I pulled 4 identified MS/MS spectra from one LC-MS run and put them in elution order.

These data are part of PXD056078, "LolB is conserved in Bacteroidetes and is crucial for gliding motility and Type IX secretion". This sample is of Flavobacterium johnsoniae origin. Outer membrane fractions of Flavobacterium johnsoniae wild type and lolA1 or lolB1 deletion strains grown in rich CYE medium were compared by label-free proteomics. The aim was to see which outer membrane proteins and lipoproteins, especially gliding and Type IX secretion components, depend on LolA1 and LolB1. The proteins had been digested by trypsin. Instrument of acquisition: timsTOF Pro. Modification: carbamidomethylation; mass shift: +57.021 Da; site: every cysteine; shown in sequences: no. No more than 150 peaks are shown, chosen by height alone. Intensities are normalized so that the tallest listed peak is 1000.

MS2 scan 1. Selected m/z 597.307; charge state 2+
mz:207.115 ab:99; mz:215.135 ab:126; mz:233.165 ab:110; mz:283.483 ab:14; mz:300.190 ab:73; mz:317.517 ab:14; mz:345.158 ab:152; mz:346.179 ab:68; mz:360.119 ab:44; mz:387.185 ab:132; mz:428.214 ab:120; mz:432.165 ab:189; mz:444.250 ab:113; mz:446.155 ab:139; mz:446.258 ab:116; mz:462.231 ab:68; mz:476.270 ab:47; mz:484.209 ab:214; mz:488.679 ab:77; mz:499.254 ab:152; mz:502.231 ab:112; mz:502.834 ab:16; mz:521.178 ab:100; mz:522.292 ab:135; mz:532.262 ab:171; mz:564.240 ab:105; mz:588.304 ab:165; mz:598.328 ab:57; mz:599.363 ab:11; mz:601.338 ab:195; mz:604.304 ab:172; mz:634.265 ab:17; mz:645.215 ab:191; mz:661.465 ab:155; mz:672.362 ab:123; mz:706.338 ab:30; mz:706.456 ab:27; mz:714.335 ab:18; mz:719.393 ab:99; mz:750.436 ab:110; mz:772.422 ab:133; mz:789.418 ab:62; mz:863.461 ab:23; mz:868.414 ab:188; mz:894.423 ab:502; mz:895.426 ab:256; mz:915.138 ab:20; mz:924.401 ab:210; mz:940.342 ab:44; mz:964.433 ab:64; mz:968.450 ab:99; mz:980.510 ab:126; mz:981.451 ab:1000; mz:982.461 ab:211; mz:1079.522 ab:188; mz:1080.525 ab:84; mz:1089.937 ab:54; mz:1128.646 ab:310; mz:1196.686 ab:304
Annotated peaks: y(5) 634.265, y(7) 894.423, y(8) 981.451, b(3) 300.190, b(7) 789.418, y(3)-H2O 387.185, y(8)-NH3 964.433, precursor-H2O(2+) 588.304, internal-SFIN 462.231, y(7) M+1 895.426, y(8) M+1 982.461
Possible peptides:
#1 IVSFINDEEK 0.90
PTMs: none; Share of listed intensity explained: 32%; Observed mass: 1192.599 Da

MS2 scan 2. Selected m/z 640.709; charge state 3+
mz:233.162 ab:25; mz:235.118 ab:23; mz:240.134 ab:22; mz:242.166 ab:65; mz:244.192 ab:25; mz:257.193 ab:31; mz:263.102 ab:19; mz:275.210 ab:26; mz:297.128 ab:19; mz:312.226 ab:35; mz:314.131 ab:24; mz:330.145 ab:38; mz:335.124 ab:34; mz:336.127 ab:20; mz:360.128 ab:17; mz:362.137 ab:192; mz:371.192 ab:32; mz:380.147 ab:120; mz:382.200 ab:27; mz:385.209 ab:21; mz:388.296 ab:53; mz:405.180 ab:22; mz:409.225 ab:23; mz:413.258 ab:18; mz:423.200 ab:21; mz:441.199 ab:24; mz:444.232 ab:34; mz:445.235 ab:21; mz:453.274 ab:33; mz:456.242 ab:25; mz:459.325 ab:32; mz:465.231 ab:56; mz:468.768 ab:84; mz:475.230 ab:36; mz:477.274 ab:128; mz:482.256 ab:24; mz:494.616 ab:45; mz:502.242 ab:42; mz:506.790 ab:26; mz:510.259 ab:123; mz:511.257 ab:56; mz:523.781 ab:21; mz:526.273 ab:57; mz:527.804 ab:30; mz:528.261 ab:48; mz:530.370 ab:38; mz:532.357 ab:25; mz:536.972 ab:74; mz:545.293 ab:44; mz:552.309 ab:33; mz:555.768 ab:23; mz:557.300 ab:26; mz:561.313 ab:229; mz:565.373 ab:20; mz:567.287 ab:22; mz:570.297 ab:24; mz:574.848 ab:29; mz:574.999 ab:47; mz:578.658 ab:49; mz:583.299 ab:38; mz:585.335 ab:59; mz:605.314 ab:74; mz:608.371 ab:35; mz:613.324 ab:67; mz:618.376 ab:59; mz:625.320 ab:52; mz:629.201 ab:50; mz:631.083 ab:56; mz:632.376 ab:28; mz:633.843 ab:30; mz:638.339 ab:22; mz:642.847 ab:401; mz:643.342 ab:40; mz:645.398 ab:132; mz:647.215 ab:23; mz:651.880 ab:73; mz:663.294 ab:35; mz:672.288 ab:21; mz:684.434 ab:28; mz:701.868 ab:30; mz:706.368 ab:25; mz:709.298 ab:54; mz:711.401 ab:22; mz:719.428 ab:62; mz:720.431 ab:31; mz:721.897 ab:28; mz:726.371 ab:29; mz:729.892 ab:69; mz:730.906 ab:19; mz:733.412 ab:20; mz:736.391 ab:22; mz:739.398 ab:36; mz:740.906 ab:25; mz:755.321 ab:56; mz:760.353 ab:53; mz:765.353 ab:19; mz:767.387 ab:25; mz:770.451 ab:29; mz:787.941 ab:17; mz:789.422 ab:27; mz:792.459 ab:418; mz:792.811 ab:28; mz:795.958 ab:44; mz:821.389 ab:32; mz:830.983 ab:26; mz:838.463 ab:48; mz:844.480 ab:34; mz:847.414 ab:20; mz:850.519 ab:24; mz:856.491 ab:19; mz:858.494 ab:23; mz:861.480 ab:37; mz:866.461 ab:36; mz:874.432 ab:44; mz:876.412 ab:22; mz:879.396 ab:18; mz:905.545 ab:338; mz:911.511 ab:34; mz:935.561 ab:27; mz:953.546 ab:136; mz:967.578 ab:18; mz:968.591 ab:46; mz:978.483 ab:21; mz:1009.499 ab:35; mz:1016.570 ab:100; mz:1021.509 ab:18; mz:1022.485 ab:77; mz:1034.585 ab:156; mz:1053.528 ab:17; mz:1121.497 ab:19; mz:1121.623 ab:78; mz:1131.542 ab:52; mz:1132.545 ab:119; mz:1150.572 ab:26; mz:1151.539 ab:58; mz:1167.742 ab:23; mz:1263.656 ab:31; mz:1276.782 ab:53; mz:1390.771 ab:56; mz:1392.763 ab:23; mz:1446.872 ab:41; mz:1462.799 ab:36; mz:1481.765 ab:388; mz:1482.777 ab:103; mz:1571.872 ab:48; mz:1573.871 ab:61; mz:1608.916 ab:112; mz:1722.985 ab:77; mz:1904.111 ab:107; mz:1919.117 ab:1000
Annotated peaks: y(6) 618.376, y(7) 719.428, y(8) 856.491, y(9) 953.546, y(9)(2+) 477.274, y(10)(2+) 527.804, y(14)(2+) 740.906, y(15) 1608.916, y(15)(3+) 536.972, y(16)(2+) 861.480, b(3) 312.226, b(9) 967.578, b(12)(2+) 651.880, y(8)-H2O 838.463, y(9)-NH3(2+) 468.768, y(14)-H2O 1462.799, y(15)-H2O(2+) 795.958, b(14)-H2O(2+) 729.892, b(15)-H2O 1571.872, y(7) M+1 720.431
Possible peptides:
#1 VVLKPSELTPHTSSIIAK 0.90
PTMs: none; Share of listed intensity explained: 13%; Observed mass: 1919.105 Da

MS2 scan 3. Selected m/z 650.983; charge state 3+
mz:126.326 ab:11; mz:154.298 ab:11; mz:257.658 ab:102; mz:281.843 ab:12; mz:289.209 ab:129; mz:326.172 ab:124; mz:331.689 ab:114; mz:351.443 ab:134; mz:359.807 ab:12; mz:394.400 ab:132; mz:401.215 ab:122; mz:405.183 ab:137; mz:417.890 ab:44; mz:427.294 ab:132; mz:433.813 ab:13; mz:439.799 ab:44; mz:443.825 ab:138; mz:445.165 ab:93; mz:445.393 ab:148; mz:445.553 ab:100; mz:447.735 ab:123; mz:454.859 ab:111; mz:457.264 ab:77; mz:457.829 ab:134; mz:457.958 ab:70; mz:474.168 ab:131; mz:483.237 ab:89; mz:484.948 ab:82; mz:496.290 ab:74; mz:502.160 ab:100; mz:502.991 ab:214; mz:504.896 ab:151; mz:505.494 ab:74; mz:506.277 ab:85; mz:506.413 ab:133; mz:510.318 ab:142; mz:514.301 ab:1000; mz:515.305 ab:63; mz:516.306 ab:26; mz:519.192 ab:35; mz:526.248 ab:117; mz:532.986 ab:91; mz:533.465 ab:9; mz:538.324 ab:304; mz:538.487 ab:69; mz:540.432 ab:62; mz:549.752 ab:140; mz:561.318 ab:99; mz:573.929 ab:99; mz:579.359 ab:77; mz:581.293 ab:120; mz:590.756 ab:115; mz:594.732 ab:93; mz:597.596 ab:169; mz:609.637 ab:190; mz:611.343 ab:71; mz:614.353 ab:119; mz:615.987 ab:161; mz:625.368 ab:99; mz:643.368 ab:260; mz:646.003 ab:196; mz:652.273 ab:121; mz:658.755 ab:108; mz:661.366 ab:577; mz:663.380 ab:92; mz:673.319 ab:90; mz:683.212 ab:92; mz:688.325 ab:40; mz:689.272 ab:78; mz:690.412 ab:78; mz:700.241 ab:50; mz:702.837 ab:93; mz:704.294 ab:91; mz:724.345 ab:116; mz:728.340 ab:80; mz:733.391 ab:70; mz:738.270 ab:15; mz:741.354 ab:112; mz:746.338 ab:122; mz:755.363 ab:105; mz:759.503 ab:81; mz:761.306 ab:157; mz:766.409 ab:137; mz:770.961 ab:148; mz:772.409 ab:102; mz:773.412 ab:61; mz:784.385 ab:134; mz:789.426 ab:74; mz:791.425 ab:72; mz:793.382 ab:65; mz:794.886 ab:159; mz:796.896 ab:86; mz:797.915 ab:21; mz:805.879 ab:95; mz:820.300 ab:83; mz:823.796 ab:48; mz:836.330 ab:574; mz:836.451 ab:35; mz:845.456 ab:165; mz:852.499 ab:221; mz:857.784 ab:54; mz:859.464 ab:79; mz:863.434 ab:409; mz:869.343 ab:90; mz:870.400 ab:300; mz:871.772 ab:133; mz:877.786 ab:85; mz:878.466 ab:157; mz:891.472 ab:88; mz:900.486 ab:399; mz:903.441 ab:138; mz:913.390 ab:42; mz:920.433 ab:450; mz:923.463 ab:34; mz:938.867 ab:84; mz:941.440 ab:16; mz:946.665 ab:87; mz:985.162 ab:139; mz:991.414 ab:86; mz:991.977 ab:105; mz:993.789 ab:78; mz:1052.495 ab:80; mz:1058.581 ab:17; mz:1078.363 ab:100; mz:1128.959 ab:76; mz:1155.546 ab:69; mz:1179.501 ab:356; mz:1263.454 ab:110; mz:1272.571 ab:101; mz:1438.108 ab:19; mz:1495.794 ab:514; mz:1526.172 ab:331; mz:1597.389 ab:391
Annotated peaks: y(4) 514.301, y(5) 661.366, y(7) 863.434, y(9)(2+) 526.248, b(6) 643.368, b(7) 772.409, y(4)-H2O 496.290, y(13)-NH3(2+) 746.338, b(5)-H2O 538.324, b(12)-H2O 1272.571, y(4) M+1 515.305, y(4) M+2 516.306, b(7) M+1 773.412
Possible peptides:
#1 LVETLSEQMGDSFPEIR 0.90
PTMs: none; Share of listed intensity explained: 19%; Observed mass: 1949.927 Da

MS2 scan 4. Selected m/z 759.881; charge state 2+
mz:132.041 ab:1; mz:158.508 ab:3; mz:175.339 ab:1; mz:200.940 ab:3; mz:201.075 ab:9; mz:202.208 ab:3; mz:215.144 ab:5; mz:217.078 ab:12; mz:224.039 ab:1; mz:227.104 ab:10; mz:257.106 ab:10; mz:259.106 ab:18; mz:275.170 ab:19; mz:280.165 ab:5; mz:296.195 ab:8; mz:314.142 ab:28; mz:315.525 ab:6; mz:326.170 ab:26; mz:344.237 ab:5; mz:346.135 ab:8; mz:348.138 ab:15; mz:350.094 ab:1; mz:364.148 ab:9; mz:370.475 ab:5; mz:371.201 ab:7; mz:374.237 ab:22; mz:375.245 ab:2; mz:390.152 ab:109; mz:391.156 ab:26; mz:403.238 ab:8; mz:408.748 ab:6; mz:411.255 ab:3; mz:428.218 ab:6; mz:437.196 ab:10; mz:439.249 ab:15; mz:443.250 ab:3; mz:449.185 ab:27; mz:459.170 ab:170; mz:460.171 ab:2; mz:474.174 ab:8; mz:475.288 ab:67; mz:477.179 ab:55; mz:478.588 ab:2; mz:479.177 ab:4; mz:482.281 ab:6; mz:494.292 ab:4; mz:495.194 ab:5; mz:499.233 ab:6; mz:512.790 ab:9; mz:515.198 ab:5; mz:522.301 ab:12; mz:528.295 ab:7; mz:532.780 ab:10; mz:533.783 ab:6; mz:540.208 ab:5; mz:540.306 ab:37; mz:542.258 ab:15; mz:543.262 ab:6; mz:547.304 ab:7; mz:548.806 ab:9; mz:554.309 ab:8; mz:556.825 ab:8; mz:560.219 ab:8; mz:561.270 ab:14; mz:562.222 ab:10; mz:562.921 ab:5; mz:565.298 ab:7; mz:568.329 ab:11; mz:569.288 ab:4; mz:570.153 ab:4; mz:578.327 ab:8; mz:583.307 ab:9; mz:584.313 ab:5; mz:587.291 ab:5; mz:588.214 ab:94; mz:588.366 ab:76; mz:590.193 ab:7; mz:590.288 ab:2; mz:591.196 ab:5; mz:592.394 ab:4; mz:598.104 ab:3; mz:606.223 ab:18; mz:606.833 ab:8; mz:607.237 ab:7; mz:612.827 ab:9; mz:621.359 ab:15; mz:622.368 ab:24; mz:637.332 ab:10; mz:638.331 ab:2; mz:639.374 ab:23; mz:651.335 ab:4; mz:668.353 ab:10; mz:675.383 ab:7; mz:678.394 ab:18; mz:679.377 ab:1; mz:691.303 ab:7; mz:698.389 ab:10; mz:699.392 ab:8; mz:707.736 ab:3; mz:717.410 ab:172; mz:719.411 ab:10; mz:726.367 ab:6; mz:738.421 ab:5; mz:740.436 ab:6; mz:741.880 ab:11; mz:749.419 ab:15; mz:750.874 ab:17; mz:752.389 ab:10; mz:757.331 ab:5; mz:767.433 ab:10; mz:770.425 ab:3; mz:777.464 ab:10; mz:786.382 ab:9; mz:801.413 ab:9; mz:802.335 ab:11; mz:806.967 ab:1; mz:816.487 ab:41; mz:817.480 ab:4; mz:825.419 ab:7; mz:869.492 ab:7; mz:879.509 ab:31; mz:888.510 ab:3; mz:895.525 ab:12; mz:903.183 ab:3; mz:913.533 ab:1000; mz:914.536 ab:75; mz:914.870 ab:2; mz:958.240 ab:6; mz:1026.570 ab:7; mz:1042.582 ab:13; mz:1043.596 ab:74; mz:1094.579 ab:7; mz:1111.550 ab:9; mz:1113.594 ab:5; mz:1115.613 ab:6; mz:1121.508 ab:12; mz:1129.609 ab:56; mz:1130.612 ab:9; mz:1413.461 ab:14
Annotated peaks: y(3) 275.170, y(4) 374.237, y(5) 475.288, y(6) 588.366, y(7) 717.410, y(8) 816.487, y(8)(2+) 408.748, y(9) 913.533, y(10) 1042.582, y(11) 1129.609, y(11)(2+) 565.298, b(2) 259.106, b(3) 390.152, b(4) 477.179, b(5) 606.223, b(7) 802.335, y(9)-H2O 895.525, y(10)-H2O(2+) 512.790, b(4)-H2O 459.170, b(5)-H2O 588.214, a(4) 449.185, precursor-H2O(2+) 750.874, internal-EP 227.104, internal-EPV 326.170, internal-VEIT 443.250, internal-PVEITV 639.374, b(3) M+1 391.156, b(4)-H2O M+1 460.171, y(9) M+1 914.536, y(11) M+1 1130.612
Possible peptides:
#1 [Gln->pyro-Glu]-QFMSEPVEITVGAK 0.99
PTMs: cyclisation to pyroglutamate on the N-terminus; Share of listed intensity explained: 71%; Observed mass: 1517.747 Da